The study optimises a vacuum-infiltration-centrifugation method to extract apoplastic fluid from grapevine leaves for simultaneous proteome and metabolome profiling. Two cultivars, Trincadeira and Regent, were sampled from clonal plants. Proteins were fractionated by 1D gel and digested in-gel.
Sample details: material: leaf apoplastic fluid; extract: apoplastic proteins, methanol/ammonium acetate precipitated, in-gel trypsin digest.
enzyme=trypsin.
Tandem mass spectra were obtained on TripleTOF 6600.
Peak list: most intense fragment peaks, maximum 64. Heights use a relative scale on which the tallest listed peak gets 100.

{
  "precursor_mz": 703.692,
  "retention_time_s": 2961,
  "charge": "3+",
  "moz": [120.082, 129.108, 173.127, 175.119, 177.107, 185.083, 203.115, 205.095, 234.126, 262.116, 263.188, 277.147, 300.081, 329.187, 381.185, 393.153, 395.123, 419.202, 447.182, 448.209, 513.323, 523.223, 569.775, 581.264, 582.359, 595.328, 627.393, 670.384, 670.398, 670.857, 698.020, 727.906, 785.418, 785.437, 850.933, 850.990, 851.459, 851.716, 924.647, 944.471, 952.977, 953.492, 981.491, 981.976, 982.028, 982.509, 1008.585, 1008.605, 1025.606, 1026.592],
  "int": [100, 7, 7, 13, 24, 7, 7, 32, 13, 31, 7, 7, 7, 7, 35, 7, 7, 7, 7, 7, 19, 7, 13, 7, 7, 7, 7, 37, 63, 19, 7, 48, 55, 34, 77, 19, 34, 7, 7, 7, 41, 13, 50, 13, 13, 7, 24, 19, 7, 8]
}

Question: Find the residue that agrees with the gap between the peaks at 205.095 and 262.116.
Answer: The residue mass of glycine (G) is 57.021, which matches the gap of 57.021.

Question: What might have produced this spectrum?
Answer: FGGFMDDSNIPTQALALRR (confidence 99%)

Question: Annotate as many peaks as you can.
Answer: 120.082: imm. F | 850.933: y15 2+ | 670.398: y12 2+ | 785.418: y14 2+ | 981.491: y18 2+ | 727.906: y13 2+ | 952.977: y17 2+ | 205.095: b2 | 262.116: b3 | 177.107: a2 | 1008.585: y9-NH3 | 513.323: y9 2+ | 175.119: y1 | 234.126: a3 | 953.492: y17 2+ 13C | 1026.592: y9 13C | 393.153: int. GGFM | 698.020: precursor-NH3 3+ | 944.471: y17-NH3 2+ | 1025.606: y9

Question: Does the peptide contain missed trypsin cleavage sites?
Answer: Yes, 1: after R18.

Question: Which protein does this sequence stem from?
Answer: Heme-binding protein 2 (VitviT2T_001625, A0ABY9BHG3), residues 155 to 173; it is shared, with other genes numbering 2.

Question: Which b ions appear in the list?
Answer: b2 and b3.